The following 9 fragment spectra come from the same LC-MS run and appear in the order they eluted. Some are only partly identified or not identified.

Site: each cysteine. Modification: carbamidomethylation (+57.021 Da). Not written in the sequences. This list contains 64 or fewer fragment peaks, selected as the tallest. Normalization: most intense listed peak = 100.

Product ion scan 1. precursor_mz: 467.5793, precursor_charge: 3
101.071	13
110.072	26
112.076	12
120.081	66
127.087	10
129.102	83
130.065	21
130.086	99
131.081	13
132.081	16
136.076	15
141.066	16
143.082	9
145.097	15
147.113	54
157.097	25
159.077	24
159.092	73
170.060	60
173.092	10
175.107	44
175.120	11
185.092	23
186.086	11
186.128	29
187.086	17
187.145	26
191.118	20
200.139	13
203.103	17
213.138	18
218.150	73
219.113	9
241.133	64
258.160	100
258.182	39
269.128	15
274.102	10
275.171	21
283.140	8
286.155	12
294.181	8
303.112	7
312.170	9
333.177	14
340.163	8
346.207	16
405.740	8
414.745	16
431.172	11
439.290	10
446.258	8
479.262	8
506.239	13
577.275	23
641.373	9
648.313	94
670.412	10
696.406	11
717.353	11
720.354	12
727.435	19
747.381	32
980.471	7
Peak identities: y(1) +K at 147.113, y(2) +A at 218.150, y(3) +D at 333.177, y(4) +I at 446.258, y(6) +HL at 696.406, b(2) +TT at 203.103, y(1)-H2O at 129.102, y(1)-NH3 at 130.086, y(2)-H2O at 200.139, b(2)-H2O at 185.092, a(2) at 175.107, internal-HLID at 479.262, immonium Q at 101.071, immonium H at 110.072
Rank 1: TTANSTQHLIDAK via the M+1 peak
Confidence: confident

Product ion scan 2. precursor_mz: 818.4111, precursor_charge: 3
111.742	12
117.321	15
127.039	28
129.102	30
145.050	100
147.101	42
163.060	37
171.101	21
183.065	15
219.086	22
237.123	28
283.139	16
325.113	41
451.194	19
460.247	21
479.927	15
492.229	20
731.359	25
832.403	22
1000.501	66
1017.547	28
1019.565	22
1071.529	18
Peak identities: y(4) at 460.247, y(7) +AAE at 731.359, y(8) +T at 832.403, y(10) +PA at 1000.501, y(11) +A at 1071.529, b(3) +QGP at 283.139, y(1)-H2O at 129.102, y(10)-NH3^2 at 492.229, b(5)-H2O at 451.194
Rank 1: QGPAN[Deamidated]GALKPSGSTNAPATAAEANQK via the M+1 peak
Confidence: possible
Close rivals: QGPANGALKPSGSTN[Deamidated]APATAAEANQK via the M+1 peak - unlikely

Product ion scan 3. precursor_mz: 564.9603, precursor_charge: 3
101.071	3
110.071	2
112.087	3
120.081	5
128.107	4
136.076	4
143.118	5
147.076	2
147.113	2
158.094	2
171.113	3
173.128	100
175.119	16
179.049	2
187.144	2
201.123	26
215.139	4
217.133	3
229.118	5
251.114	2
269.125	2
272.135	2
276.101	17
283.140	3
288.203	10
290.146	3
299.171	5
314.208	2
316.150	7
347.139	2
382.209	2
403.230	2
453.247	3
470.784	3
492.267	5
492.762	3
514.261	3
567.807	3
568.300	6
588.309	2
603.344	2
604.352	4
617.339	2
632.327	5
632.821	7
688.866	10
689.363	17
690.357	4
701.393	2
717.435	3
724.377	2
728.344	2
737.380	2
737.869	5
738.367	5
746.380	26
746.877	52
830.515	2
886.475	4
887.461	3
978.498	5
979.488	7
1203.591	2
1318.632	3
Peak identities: y(1) +R at 175.119, y(2) +N[Deamidated] at 290.146, y(3) +L at 403.230, y(8) at 979.488, y(9)^2 +R at 568.300, y(10)^2 +E at 632.821, y(11)^2 +I at 689.363, y(12)^2 +D at 746.877, b(2) +SL at 201.123, b(3) +D at 316.150, y(1)-NH3 at 158.094, y(2)-H2O at 272.135, y(12)-H2O^2 at 737.869, y(12)-NH3^2 at 738.367, a(2) at 173.128, internal-LD at 229.118, internal-DIER at 514.261, immonium R-NH3 at 112.087, immonium Y at 136.076
Rank 1: SLDIERPTYTNLN[Deamidated]R
Confidence: probable

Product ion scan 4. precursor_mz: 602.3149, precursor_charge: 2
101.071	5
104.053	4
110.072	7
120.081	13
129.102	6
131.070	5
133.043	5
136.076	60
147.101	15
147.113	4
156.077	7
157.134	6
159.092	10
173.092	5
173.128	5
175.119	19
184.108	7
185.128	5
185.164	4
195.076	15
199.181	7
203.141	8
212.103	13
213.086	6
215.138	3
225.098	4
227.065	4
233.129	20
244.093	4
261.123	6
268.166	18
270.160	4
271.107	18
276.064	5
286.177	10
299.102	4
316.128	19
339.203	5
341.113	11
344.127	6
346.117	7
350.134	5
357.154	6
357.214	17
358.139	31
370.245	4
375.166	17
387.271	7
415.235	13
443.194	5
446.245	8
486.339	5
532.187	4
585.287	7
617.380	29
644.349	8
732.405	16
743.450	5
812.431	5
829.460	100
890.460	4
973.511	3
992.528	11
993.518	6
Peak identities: y(1) +R at 175.119, y(3) +LV at 387.271, y(4) +V at 486.339, y(5) +M at 617.380, y(6) +D at 732.405, y(7) +P at 829.460, y(7)^2 at 415.235, y(8) +Y at 992.528, b(2) +NP at 212.103, b(3) +Y at 375.166, y(3)-NH3 at 370.245, y(7)-NH3 at 812.431, b(2)-NH3 at 195.076, b(3)-H2O at 357.154, b(3)-NH3 at 358.139, a(2) at 184.108, internal-PD at 213.086, internal-PY-CO at 233.129, internal-PY at 261.123, internal-PDM at 344.127, internal-PDMV at 443.194, immonium M at 104.053, immonium Y at 136.076
Rank 1: NPYPDMVLVR
Confidence: confident

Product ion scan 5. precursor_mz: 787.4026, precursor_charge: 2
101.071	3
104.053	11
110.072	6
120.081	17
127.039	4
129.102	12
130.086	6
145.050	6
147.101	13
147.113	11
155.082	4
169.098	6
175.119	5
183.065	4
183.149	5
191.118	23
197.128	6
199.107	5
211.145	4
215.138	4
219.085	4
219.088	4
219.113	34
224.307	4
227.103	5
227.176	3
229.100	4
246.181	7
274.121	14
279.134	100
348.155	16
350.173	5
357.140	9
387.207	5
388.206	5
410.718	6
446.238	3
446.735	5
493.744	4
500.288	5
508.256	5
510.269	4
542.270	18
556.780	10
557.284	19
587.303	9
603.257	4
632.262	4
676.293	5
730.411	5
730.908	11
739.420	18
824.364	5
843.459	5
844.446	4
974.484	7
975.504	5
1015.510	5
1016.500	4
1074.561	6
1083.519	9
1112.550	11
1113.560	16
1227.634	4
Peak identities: y(1) +K at 147.113, y(10) at 1015.510, y(10)^2 at 508.256, y(11) +P at 1112.550, y(11)^2 at 556.780, b(2) +AF at 219.113, b(3) +E at 348.155, y(1)-H2O at 129.102, y(1)-NH3 at 130.086, a(2) at 191.118, immonium Q at 101.071, immonium F at 120.081, y(11)^2 13C at 557.284, y(11) 13C at 1113.560
Rank 1: AFELPPGVTQEDAAK via the M+1 peak
Confidence: likely

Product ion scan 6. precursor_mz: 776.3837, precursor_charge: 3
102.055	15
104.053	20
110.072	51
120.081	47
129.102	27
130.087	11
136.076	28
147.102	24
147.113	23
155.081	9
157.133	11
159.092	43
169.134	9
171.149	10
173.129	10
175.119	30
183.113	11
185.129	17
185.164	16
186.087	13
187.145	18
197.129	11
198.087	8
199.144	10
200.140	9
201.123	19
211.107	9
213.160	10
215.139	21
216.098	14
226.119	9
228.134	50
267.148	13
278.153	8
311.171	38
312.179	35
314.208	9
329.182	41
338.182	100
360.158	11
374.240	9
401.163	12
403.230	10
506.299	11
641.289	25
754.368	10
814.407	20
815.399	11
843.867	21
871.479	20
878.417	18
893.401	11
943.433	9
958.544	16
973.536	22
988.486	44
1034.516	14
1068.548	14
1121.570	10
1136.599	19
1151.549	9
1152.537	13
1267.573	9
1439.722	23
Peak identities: y(1) +R at 175.119, y(2) +Y at 338.182, y(5) +STD at 641.289, y(6) +I at 754.368, y(8) +PH at 988.486, y(9) +Y at 1151.549, b(2) +LN at 228.134, b(3) +T at 329.182, b(2)-NH3 at 211.107, b(3)-H2O at 311.171, a(2) at 200.140, internal-TLV at 314.208, immonium H at 110.072, immonium Y at 136.076
Rank 1: LNTLVVTGTCDYPHISTDYR via the M+2 peak
Confidence: probable

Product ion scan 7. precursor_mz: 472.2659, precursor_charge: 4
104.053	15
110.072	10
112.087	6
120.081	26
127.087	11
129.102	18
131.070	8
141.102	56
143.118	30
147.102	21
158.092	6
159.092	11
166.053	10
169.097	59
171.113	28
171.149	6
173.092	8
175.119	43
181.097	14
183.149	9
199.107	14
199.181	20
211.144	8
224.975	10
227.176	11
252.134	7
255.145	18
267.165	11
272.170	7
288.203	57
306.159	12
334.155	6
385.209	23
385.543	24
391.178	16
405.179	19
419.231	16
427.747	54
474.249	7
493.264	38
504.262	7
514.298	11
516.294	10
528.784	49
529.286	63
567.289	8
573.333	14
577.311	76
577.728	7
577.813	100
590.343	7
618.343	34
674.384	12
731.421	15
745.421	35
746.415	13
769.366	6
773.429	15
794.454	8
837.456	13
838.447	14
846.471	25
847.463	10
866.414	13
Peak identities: y(1) +R at 175.119, y(2) +L at 288.203, y(4) +PE at 514.298, y(7)^2 +PSR at 427.747, y(8)^2 +M at 493.264, y(9)^2 +A at 528.784, y(10)^2 +P at 577.311, y(10)^3 at 385.209, b(5) at 618.343, b(6) +L at 731.421, y(1)-NH3 at 158.092, y(7)-NH3 at 837.456, y(7)-NH3^2 at 419.231, b(2)-NH3 at 211.144, a(5) at 590.343, internal-WFG at 391.178, internal-WFGL at 504.262, internal-PSRPE at 567.289, immonium M at 104.053, immonium R-NH3 at 112.087, immonium F at 120.081, immonium W at 159.092, y(10)^3 13C at 385.543, y(9)^2 13C at 529.286, y(10)^2 13C at 577.813
Rank 1: KVWFGLPAMPSRPELR via the M+2 peak
Confidence: confident

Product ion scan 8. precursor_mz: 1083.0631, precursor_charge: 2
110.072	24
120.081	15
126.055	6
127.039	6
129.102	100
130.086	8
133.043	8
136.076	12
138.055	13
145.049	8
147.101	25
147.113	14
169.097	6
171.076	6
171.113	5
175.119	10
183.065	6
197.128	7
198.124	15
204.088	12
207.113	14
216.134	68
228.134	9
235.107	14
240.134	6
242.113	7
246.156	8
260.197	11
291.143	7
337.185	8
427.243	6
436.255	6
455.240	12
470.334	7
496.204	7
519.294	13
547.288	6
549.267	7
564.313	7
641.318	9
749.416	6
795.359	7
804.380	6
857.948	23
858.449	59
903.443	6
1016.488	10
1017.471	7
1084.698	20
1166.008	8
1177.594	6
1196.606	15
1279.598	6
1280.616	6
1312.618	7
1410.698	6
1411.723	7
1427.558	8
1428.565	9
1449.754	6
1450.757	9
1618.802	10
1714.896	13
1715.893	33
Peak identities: y(1) +K at 147.113, y(2) +L at 260.197, y(4) +CV at 519.294, y(13) at 1449.754, y(16) +PPA at 1714.896, y(16)^2 at 857.948, b(2) +SF at 235.107, b(5) +SKP at 547.288, b(17)^2 at 903.443, y(1)-H2O at 129.102, y(1)-NH3 at 130.086, a(2) at 207.113, immonium F at 120.081, immonium C(cam) at 133.043, y(16)^2 13C at 858.449, y(13) 13C at 1450.757, y(16) 13C at 1715.893
Rank 1: SFSKPPAAVQTTMEAVCVLK via the M+1 peak
Confidence: probable

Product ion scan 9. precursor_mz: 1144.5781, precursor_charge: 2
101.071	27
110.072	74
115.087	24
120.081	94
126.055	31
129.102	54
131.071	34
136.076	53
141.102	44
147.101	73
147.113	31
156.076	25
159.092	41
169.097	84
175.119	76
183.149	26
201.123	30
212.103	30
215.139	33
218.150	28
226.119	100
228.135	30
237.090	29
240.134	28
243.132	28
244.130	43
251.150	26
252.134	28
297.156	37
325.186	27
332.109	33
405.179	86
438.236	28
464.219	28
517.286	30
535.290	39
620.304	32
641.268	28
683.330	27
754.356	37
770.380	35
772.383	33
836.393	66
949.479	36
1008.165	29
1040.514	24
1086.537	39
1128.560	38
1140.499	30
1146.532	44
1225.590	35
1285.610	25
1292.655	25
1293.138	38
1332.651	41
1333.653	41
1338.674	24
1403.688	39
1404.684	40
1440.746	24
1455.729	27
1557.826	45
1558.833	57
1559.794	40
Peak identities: y(1) +K at 147.113, y(2) +A at 218.150, y(4) +MD at 464.219, y(6) +GV at 620.304, y(14) at 1332.651, y(15) +A at 1403.688, b(9) at 772.383, y(1)-H2O at 129.102, y(2)-NH3 at 201.123, b(8)-H2O at 683.330, y(14) 13C at 1333.653, y(15) 13C at 1404.684
Rank 1: SALEASAAALAGGVALDEAGVMDAK
Confidence: probable

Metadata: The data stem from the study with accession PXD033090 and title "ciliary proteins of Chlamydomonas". Sample: Chlamydomonas reinhardtii. The study asks how different transition zone proteins control the protein composition of cilia in Chlamydomonas reinhardtii. Cilia were isolated from wild type and three transition zone mutants (tctn1, cep290, nphp4) and profiled by label-free proteomics. The sample: strain: 21gr (CC-1690, mt+); genotype: wild type; material: cilia. The enzyme used for digestion was trypsin. Peptides were fragmented with HCD and the spectra were recorded on Q Exactive HF.